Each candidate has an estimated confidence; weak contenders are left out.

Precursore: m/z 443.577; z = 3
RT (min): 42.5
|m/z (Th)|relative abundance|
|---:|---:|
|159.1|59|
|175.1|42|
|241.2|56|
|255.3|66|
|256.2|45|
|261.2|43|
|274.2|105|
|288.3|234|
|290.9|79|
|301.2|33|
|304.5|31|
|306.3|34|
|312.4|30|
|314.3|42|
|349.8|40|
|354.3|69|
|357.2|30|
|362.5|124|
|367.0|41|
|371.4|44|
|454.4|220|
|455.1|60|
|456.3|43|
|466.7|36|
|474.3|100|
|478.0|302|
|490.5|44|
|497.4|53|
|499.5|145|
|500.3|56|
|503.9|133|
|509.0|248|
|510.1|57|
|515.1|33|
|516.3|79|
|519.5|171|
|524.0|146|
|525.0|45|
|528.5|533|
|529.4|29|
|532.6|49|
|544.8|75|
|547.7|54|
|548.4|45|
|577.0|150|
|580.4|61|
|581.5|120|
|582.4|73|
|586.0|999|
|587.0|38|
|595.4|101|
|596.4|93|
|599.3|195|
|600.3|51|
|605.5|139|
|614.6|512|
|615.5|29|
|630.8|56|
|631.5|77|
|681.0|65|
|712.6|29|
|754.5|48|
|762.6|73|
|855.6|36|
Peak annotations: 586.0 (y11^2) | 528.5 (y10^2) | 614.6 (y12^2) | 478.0 (y9^2) | 288.3 (b6^2) | 519.5 (y10-H2O^2) | 577.0 (y11-H2O^2) | 605.5 (y12-H2O^2) | 274.2 (b3) | 474.3 (b5) | 159.1 (b2) | 497.4 (y4) | 754.5 (y7) | 855.6 (y8) | 357.2 (b4-H2O)
Best candidate: TGDTVTGTVRPPK
How sure: 99%
Modifications: none | Chemical formula: C56H97N17O20 | Source protein: Transcription termination factor Rho (rho, A0A1Z3NDS0) | Organism: Bdellovibrio bacteriovorus | Order not fixed by the main ion series: G7-V9, R10-K13

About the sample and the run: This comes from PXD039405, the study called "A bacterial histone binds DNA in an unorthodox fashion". Proteolytic enzyme: trypsin. Fragmentation method: CID. Fragment tolerance: 0.5 m/z.